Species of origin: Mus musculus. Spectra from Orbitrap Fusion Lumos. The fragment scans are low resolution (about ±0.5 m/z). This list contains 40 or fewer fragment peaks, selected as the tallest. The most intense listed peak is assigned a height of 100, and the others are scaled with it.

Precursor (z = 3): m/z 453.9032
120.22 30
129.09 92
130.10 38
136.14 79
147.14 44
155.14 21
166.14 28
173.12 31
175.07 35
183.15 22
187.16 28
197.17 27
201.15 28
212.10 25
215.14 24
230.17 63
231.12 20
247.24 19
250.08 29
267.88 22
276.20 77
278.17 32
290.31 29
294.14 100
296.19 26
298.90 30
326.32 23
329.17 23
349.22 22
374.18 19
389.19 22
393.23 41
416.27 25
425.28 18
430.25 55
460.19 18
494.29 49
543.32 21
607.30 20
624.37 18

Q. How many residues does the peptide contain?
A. It contains 11 residues.

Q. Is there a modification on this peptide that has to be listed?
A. Yes. Present: oxidation on M10.

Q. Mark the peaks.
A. 147.14 -> y1+; 294.14 -> y2+; 393.23 -> y3+; 197.17 -> y3++; 494.29 -> y4+; 276.20 -> b2+; 624.37 -> b5+; 129.09 -> y1-H2O+; 136.14 -> imm Y

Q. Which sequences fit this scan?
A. FKNYAELTVM[Oxidation]K [high, 99%]

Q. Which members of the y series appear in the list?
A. y1, y2, y3 and y4.

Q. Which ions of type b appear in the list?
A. b2 and b5.